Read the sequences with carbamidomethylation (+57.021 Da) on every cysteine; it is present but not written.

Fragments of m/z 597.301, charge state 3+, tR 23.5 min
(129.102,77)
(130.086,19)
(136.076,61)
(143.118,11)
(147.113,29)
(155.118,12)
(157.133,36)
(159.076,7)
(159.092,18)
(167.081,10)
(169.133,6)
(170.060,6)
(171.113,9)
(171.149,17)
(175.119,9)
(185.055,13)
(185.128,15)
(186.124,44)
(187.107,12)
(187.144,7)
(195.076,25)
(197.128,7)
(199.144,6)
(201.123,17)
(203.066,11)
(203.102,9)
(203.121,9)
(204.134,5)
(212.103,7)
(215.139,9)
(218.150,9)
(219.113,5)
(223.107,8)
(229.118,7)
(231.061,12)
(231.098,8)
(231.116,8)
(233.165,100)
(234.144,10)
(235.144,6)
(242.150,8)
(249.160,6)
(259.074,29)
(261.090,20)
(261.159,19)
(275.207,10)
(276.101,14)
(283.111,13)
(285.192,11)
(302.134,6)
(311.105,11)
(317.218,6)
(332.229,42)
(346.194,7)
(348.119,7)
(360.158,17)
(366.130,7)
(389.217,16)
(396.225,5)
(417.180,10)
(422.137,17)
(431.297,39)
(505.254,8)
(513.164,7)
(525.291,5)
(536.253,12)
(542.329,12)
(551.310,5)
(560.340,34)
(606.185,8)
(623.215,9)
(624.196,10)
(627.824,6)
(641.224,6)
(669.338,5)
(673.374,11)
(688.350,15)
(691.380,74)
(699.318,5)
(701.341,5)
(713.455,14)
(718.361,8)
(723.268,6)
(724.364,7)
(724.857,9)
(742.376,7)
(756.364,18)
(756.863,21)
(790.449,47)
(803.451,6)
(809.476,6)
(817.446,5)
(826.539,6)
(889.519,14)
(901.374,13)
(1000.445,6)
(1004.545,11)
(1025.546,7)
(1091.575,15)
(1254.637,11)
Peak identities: 147.113: y1 +K, 275.207: y2 +K, 332.229: y3 +G, 431.297: y4 +V, 560.340: y5 +E, 691.380: y6 +M, 346.194: y6++, 790.449: y7 +V, 889.519: y8 +V, 1004.545: y9 +D, 1091.575: y10 +S, 1254.637: y11 +Y, 627.824: y11++, 701.341: y12++ +M[Oxidation], 261.159: b2 +FI, 389.217: b3 +Q, 536.253: b4 +M[Oxidation], 699.318: b5 +Y, 901.374: b7 +SD, 1000.445: b8 +V, 129.102: y1-H2O, 130.086: y1-NH3, 542.329: y5-H2O, 673.374: y6-H2O, 669.338: y12-CH4SO++, 756.364: y13-H2O++, 756.863: y13-NH3++, 233.165: a2, 171.149: internal VV-CO, 185.055: internal SD-H2O, 186.124: internal GK, 199.144: internal VV, 201.123: internal EV-CO, 203.066: internal SD, 203.121: internal VM-CO, 229.118: internal EV, 231.116: internal VM, 242.150: internal IQ, 261.090: internal ME, 276.101: internal QM[Oxidation], 283.111: internal M[Oxidation]Y-CO, 285.192: internal VGK, 302.134: internal SDV, 311.105: internal M[Oxidation]Y, 348.119: internal YSD-H2O, 360.158: internal VME, 366.130: internal YSD, 417.180: internal MEVG, 513.164: internal M[Oxidation]YSD, 136.076: immonium Y
Best hit: FIQM[Oxidation]YSDVVMEVGKK
Confidence: 0.99
Calculated monoisotopic mass: 1788.8790 Da; Explained intensity: 67%; Cleavages seen: 13 of 14; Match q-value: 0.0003; Precursor neutral mass: 1788.881 Da; Order not shown by the fragments: F1-I2

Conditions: Protein cleavage by trypsin. Instrument and fragmentation method: Q Exactive, HCD.